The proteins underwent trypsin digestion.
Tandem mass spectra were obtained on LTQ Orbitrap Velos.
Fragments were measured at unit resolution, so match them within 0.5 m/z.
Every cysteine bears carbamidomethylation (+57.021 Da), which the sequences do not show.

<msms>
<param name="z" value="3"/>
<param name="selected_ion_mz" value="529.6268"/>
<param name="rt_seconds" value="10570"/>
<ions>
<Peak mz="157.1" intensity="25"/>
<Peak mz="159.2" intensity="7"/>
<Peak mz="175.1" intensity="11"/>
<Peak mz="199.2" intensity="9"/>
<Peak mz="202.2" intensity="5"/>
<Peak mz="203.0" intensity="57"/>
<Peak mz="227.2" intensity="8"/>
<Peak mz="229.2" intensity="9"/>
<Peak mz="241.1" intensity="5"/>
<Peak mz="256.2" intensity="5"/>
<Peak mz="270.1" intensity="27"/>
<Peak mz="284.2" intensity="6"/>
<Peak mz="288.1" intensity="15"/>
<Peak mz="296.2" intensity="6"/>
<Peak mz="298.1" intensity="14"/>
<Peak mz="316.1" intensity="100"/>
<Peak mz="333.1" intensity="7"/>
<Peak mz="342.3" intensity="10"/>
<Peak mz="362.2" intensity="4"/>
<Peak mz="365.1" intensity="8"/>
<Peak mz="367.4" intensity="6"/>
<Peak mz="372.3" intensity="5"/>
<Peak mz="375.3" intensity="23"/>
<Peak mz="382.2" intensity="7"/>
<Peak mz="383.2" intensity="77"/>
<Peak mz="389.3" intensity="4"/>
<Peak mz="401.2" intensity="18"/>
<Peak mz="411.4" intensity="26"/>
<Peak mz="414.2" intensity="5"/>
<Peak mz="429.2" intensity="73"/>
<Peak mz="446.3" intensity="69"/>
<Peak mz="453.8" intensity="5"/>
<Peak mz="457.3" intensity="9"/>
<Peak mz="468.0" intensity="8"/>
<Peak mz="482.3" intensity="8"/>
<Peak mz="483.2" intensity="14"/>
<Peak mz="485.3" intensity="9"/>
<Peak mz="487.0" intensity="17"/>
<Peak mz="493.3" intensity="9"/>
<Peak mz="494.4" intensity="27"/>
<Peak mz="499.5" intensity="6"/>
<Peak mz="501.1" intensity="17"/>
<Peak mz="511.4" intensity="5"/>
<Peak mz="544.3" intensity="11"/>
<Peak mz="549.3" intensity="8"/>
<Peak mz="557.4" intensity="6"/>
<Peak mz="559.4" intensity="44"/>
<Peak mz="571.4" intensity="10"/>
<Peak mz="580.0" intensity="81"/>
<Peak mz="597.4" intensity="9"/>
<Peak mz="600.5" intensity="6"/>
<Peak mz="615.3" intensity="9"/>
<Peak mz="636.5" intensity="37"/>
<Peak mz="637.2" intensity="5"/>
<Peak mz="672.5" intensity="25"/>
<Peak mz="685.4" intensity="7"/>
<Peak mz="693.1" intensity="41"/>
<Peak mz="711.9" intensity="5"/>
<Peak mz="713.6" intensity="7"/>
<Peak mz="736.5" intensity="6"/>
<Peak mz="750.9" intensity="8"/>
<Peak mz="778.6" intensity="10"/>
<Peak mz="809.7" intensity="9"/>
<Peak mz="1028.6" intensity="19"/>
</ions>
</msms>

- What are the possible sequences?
  1. SDLLDAYHLLASLR - 0.98

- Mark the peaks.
  y1-H2O = 157.1, y1 = 175.1, b2 = 203.0, b3-H2O = 298.1, b3 = 316.1, y3 = 375.3, a4 = 401.2, b4 = 429.2, y4 = 446.3, y8++ = 487.0, b5 = 544.3, y5 = 559.4, y10++ = 580.0, b6 = 615.3, y11++ = 636.5, y6 = 672.5, y12++ = 693.1, y13++ = 750.9, y7 = 809.7, b9 = 1028.6

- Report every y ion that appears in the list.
  y1, y3, y4, y5, y6, y7, y8, y10, y11, y12 and y13.

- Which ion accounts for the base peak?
  The peak at m/z 316.1 comes from b3, that is, the first 3 residues (SDL), charge 1+.

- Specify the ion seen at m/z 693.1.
  Ion: y12++. m/z: 693.1. Corresponds to the last 12 residues (LLDAYHLLASLR), charge 2+.